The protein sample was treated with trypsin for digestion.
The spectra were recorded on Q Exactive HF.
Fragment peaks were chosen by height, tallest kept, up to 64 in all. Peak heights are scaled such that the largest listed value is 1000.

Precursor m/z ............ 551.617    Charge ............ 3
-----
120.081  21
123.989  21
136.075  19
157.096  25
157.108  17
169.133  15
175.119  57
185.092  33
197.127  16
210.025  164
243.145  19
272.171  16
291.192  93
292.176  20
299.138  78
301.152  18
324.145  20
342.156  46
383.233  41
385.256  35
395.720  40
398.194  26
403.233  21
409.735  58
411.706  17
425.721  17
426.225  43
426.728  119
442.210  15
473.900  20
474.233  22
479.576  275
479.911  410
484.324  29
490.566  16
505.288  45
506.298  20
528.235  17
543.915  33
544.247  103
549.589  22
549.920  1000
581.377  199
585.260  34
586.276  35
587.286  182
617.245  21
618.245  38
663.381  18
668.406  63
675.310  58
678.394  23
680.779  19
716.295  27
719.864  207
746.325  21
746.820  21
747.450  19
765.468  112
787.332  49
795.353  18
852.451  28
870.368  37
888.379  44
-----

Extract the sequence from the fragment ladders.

A precursor at m/z 551.617 with charge 3+ means a neutral mass of 1651.829 Da.

Here is the y series, read from the C-terminus and starting from water plus a proton (19.018):
y1 175.119: +156.101 = R
y2 272.171: +97.052 = P
y3 385.256: +113.085 = L/I
y4 484.324: +99.068 = V
y5 581.377: +97.053 = P
y6 668.406: +87.029 = S
y7 765.468: +97.062 = P
Subtract the last y ion from the whole peptide (MH+): 887.37 = an unresolved gap

b fragments, read from the N-terminus, starting with one proton (1.007):
b ion 342.156: +341.149 = an unresolved gap
b ion 528.235: +186.079 = W
b ion 585.260: +57.025 = G
b ion 716.295: +131.035 = M
b ion 787.332: +71.037 = A
b ion 888.379: +101.047 = T

Result: [341.149]WGMATPSPVLPR, incomplete where a mass is shown. Mass does not tell L from I, so L stands for either.

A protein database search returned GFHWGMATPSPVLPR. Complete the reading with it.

GFH accounts for the 341.149 gap (calc. 341.149).
The whole peptide comes to 1651.829 Da, against 1651.829 measured.

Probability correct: 99%
Fragment ions:
* 120.081 = F immonium
* 157.108 = y1-18
* 175.119 = y1
* 272.171 = y2
* 291.192 = y5^2
* 324.145 = b3-18
* 342.156 = b3
* 383.233 = y7^2
* 385.256 = y3
* 484.324 = y4
* 528.235 = b4
* 581.377 = y5
* 585.260 = b5
* 668.406 = y6
* 716.295 = b6
* 747.450 = y7-18
* 765.468 = y7
* 787.332 = b7
* 870.368 = b8-18
* 888.379 = b8